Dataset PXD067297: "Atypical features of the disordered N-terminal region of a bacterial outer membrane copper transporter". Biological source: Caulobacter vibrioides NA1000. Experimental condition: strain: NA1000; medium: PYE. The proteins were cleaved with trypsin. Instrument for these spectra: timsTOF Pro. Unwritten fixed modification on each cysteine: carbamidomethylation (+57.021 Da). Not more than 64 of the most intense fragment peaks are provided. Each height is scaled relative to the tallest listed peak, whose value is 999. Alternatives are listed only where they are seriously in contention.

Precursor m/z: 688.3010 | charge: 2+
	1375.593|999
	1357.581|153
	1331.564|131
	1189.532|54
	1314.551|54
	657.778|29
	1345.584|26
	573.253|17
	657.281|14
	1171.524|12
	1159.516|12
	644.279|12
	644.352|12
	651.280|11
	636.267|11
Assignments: y5 (644.35), y9 (1189.53), y9-H2O (1171.52), y10-NH3²⁺ (644.28), parent (1375.59)
Top hit: ADKTYDWVSPR and a calcium ion in place of two protons (+37.947 Da), position not fixed by the fragments (about even)
Observed mass: 1374.587 Da